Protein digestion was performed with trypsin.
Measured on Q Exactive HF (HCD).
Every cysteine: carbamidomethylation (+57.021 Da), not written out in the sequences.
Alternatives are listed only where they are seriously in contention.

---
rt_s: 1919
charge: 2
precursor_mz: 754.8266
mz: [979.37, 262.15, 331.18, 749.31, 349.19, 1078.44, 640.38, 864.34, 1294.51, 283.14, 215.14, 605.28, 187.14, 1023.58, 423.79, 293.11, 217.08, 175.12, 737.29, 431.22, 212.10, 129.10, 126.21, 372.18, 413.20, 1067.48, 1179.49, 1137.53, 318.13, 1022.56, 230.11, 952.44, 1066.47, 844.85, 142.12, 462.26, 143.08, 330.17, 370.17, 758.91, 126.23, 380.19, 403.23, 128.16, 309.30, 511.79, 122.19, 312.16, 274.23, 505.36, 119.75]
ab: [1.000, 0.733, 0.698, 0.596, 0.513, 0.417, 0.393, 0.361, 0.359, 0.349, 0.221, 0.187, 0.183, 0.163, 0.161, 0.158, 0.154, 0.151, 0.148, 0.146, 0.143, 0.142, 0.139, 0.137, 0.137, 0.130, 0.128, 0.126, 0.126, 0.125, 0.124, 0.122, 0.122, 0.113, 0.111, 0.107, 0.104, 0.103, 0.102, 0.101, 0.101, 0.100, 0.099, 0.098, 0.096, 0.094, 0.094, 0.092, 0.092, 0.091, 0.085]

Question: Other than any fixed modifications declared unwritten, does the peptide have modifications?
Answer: No modifications to list.

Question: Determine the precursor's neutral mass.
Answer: The neutral mass is 1507.639 Da, from (m/z − 1.00728) × 2.

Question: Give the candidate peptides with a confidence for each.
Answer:
* ITDTVDDGSGNGDSR - secure

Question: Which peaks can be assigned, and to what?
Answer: 979.37: y10; 262.15: y2; 749.31: y8; 1078.44: y11; 864.34: y9; 1294.51: y13; 215.14: b2; 187.14: a2; 217.08: internal-TD; 175.12: y1; 431.22: b4; 413.20: b4-18; 1179.49: y12; 318.13: internal-TDT; 330.17: b3; 312.16: b3-18

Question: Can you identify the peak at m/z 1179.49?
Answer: m/z 1179.49, ion y12, the last 12 residues (TVDDGSGNGDSR), charge 1+.